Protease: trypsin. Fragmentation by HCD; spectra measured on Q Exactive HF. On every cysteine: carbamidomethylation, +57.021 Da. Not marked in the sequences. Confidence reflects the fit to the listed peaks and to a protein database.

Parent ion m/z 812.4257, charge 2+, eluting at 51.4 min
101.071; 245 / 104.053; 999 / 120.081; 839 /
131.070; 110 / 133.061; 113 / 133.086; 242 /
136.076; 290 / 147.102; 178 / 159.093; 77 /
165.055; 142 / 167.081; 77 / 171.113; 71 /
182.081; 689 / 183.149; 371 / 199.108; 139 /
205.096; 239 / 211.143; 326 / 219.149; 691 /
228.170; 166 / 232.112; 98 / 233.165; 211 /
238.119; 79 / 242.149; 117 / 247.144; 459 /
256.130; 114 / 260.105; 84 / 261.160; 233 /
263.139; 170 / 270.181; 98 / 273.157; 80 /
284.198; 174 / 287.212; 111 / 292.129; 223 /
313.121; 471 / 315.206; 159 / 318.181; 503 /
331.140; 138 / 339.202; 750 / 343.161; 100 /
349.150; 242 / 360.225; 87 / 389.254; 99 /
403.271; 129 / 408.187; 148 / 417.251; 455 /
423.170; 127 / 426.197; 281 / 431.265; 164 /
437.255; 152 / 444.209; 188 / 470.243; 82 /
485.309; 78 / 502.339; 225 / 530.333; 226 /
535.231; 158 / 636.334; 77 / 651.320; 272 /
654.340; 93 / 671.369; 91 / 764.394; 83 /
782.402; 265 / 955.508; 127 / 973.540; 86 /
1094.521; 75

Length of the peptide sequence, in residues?
The peptide has 15 residues.

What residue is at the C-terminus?
Tyrosine, written Y.

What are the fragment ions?
182.081 [y1], 313.121 [y2], 651.320 [y5], 1094.521 [y10], 247.144 [b2], 360.225 [b3], 417.251 [b4], 530.333 [b5], 973.540 [b10], 423.170 [y3-18], 219.149 [a2], 389.254 [a4], 502.339 [a5], 171.113 [int LG], 183.149 [int LP-28], 199.108 [int PT], 211.143 [int LP], 232.112 [int QM-28], 238.119 [int PTG-18], 242.149 [int LQ], 256.130 [int PTG], 260.105 [int QM], 270.181 [int VLG], 284.198 [int LGL], 339.202 [int PLQ], 343.161 [int PTGS], 444.209 [int PTGST], 470.243 [int PLQM], 101.071 [immonium Q], 104.053 [immonium M], 120.081 [immonium F], 136.076 [immonium Y]

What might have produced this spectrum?
FVLGLPTGSTPLQMY
Chance of being right: 99%

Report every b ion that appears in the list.
b2, b3, b4, b5 and b10.

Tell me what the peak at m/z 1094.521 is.
m/z 1094.521 is labelled y10, which refers to the last 10 residues (PTGSTPLQMY), charge 1+.

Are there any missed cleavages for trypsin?
Zero.